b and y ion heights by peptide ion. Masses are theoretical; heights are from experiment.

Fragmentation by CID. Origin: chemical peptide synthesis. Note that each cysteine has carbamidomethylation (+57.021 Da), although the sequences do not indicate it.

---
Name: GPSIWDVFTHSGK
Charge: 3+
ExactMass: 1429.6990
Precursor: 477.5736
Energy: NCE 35
mz_values: [147.113, 155.081, 204.134, 214.616, 242.114, 265.140, 291.166, 338.674, 355.198, 388.208, 428.225, 445.722, 529.273, 538.762, 541.277, 570.777, 595.304, 614.293, 638.820, 656.304, 676.341, 687.346, 755.372, 775.410, 890.437, 902.441, 1003.488, 1076.516]
intensity_values: [0.01, 0.23, 0.01, 0.01, 0.06, 0.02, 0.03, 0.08, 0.07, 0.24, 0.02, 0.17, 0.10, 0.75, 0.03, 0.01, 0.38, 0.01, 1.00, 0.08, 0.08, 0.01, 0.03, 0.02, 0.01, 0.01, 0.01, 0.01]
assignment: ["y1", "b2", "y2", "y4++", "b3", "y5++", "y3", "y6++", "b4", "y7++", "y4", "y8++", "y5", "y9++", "b5", "b10++", "y10++", "b11++", "y11++", "b6", "y6", "y12++", "b7", "y7", "y8", "b8", "b9", "y9"]

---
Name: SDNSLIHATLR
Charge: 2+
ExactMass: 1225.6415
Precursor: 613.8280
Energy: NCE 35
mz_values: [175.119, 203.066, 288.203, 299.177, 317.109, 355.719, 384.188, 389.251, 404.141, 412.261, 455.777, 460.288, 470.230, 512.799, 517.225, 526.772, 570.312, 597.347, 630.309, 710.431, 767.368, 823.515, 838.405, 910.547, 939.453, 1024.590, 1052.537]
intensity_values: [0.01, 0.01, 0.03, 0.05, 0.03, 0.02, 0.01, 0.12, 0.06, 0.03, 0.10, 0.33, 0.01, 1.00, 0.12, 0.01, 0.04, 0.92, 0.05, 0.69, 0.17, 0.17, 0.10, 0.09, 0.03, 0.02, 0.04]
assignment: ["y1", "b2", "y2", "y5++", "b3", "y6++", "b7++", "y3", "b4", "y7++", "y8++", "y4", "b9++", "y9++", "b5", "b10++", "y10++", "y5", "b6", "y6", "b7", "y7", "b8", "y8", "b9", "y9", "b10"]

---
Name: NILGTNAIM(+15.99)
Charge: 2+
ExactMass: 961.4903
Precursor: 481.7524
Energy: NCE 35
mz_values: [166.053, 228.134, 279.137, 341.218, 350.174, 398.240, 464.217, 499.287, 565.265, 613.330, 622.286, 684.367, 735.371, 797.452, 848.455]
intensity_values: [0.62, 0.51, 0.05, 0.02, 0.04, 0.08, 0.89, 0.14, 0.43, 0.02, 0.01, 0.04, 0.09, 1.00, 0.01]
assignment: ["y1", "b2", "y2", "b3", "y3", "b4", "y4", "b5", "y5", "b6", "y6", "b7", "y7", "b8", "y8"]

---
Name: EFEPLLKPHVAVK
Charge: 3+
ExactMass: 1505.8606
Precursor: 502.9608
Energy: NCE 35
mz_values: [147.113, 159.113, 246.181, 277.118, 277.176, 317.218, 325.703, 389.750, 406.161, 416.287, 429.242, 446.292, 502.834, 503.214, 546.298, 551.361, 553.346, 615.882, 616.298, 631.351, 650.398, 680.885, 689.416, 729.382, 778.493, 857.477, 891.577]
intensity_values: [0.02, 0.01, 0.01, 0.03, 0.03, 0.02, 0.03, 0.36, 0.02, 0.02, 0.01, 0.09, 0.02, 0.02, 0.01, 1.00, 0.02, 0.11, 0.10, 0.01, 0.05, 0.12, 0.04, 0.01, 0.01, 0.01, 0.01]
assignment: ["y1", "y3++", "y2", "b2", "y5++", "y3", "y6++", "y7++", "b3", "y4", "b7++", "y8++", "y9++", "b4", "b9++", "y10++", "y5", "y11++", "b5", "b11++", "y6", "b12++", "y12++", "b6", "y7", "b7", "y8"]

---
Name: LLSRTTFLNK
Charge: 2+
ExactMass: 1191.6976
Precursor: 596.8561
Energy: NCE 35
mz_values: [227.175, 261.156, 286.182, 311.682, 314.207, 336.706, 362.205, 374.240, 410.240, 440.256, 466.782, 470.309, 483.772, 521.308, 540.314, 571.356, 622.356, 672.404, 723.404, 819.472, 879.505, 932.556, 966.537, 1046.599, 1079.621]
intensity_values: [0.06, 0.24, 0.01, 0.01, 0.01, 0.01, 0.01, 0.11, 0.02, 0.01, 0.02, 0.06, 0.14, 0.09, 0.08, 0.04, 0.03, 0.13, 0.06, 0.42, 0.02, 1.00, 0.18, 0.51, 0.01]
assignment: ["b2", "y2", "b5++", "y5++", "b3", "b6++", "y6++", "y3", "b7++", "y7++", "b8++", "b4", "y8++", "y4", "y9++", "b5", "y5", "b6", "y6", "b7", "y7", "b8", "y8", "b9", "y9"]

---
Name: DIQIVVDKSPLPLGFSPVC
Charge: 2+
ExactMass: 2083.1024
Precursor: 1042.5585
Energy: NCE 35
mz_values: [375.170, 499.779, 548.306, 604.848, 609.270, 666.292, 708.863, 709.916, 738.427, 779.376, 783.425, 807.932, 811.961, 855.477, 864.474, 876.428, 904.004, 911.520, 928.503, 953.538, 985.045, 989.512, 998.552, 1086.565, 1095.604, 1173.597, 1208.688, 1301.692, 1305.741, 1416.719, 1418.825, 1475.847, 1515.788, 1614.856, 1622.915, 1709.947, 1727.940, 1807.000, 1855.999, 1906.068, 1969.083]
intensity_values: [0.01, 0.01, 0.01, 0.01, 0.02, 0.07, 0.01, 0.01, 0.01, 0.01, 0.06, 0.01, 0.01, 0.02, 0.01, 1.00, 0.01, 0.06, 0.01, 0.05, 0.01, 0.03, 0.22, 0.33, 0.02, 0.28, 0.91, 0.08, 0.01, 0.16, 0.21, 0.04, 0.10, 0.04, 0.21, 0.18, 0.01, 0.01, 0.01, 0.01, 0.01]
assignment: ["y3", "b9++", "b10++", "b11++", "y5", "y6", "y13++", "b13++", "b14++", "y7", "b7", "y15++", "b15++", "b16++", "y16++", "y8", "b17++", "b8", "y17++", "b18++", "y18++", "y9", "b9", "y10", "b10", "y11", "b11", "y12", "b12", "y13", "b13", "b14", "y14", "y15", "b15", "b16", "y16", "b17", "y17", "b18", "y18"]

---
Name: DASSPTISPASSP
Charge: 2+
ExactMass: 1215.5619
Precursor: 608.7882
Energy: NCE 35
mz_values: [187.071, 203.103, 274.103, 290.135, 361.135, 361.172, 458.188, 458.225, 545.257, 559.236, 658.341, 672.320, 759.352, 759.388, 856.405, 856.441, 927.442, 943.473, 1014.474, 1030.505, 1101.506, 1101.542]
intensity_values: [0.01, 0.02, 0.01, 0.01, 0.02, 0.02, 0.12, 0.12, 1.00, 0.03, 0.01, 0.85, 0.09, 0.09, 0.10, 0.10, 0.02, 0.02, 0.05, 0.01, 0.12, 0.12]
assignment: ["b2", "y2", "b3", "y3", "b4", "y4", "b5", "y5", "y6", "b6", "y7", "b7", "b8", "y8", "b9", "y9", "b10", "y10", "b11", "y11", "b12", "y12"]

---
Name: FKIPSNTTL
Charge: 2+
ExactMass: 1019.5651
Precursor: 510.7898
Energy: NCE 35
mz_values: [233.150, 276.171, 334.197, 344.195, 389.255, 394.719, 437.256, 445.243, 448.240, 486.307, 535.272, 573.340, 632.325, 687.382, 745.409, 788.430, 873.504, 889.478]
intensity_values: [0.08, 0.57, 0.04, 0.02, 0.72, 0.01, 0.16, 0.25, 0.02, 0.07, 0.05, 0.03, 1.00, 0.07, 0.55, 0.13, 0.02, 0.19]
assignment: ["y2", "b2", "y3", "b6++", "b3", "b7++", "y8++", "b8++", "y4", "b4", "y5", "b5", "y6", "b6", "y7", "b7", "y8", "b8"]